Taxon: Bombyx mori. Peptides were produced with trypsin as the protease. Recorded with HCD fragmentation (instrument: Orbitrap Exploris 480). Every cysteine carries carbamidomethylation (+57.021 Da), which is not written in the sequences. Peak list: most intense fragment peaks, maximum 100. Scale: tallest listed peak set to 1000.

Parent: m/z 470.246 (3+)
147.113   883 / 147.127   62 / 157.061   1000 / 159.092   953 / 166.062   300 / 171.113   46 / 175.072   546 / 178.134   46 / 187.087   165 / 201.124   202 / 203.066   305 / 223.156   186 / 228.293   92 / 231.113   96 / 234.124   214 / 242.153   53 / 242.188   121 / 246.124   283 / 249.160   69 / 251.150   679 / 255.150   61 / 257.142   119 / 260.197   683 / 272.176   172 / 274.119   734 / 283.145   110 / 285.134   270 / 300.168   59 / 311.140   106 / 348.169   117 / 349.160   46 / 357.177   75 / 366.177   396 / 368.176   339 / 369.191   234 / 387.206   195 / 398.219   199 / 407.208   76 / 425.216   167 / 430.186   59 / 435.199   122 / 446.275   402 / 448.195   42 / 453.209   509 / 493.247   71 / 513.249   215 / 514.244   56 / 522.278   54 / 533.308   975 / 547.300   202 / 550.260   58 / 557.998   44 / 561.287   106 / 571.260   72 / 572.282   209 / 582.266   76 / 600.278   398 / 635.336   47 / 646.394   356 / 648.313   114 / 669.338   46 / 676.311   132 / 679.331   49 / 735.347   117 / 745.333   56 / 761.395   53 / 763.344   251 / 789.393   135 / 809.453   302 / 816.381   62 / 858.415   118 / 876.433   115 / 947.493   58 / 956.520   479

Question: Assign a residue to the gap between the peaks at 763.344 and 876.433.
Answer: Here the gap is 113.089, a match for leucine or isoleucine (L/I) with its residue mass of 113.084.

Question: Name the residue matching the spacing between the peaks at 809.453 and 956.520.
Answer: The observed gap, 147.067, agrees with the residue mass of phenylalanine (F), 147.068.

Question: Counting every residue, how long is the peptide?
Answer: Peptide length = 11 residues.

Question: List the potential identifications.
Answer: SDLHFYLSWLK (confidence 99%)

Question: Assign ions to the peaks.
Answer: y1+ = 147.113; y2+ = 260.197; y3+ = 446.275; y4+ = 533.308; y5+ = 646.394; y6+ = 809.453; y7+ = 956.520; y8++ = 547.300; b2+ = 203.066; b4+ = 453.209; b5+ = 600.278; b6+ = 763.344; b7+ = 876.433; y2-H2O+ = 242.188; b4-H2O+ = 435.199; b5-H2O+ = 582.266; b6-H2O+ = 745.333; b7-H2O+ = 858.415; a2+ = 175.072; a4+ = 425.216; a5+ = 572.282; a6+ = 735.347; internal-LS = 201.124; internal-LH-CO = 223.156; internal-SW-CO = 246.124; internal-LH = 251.150; internal-HF-CO = 257.142; internal-SW = 274.119; internal-FY-CO = 283.145; internal-HF = 285.134; internal-FY = 311.140; internal-DLH = 366.177; internal-LSW-H2O = 369.191; internal-LSW = 387.206; internal-LHF = 398.219; internal-HFY = 448.195; internal-DLHF = 513.249; immonium W = 159.092

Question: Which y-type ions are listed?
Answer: y1, y2, y3, y4, y5, y6, y7 and y8.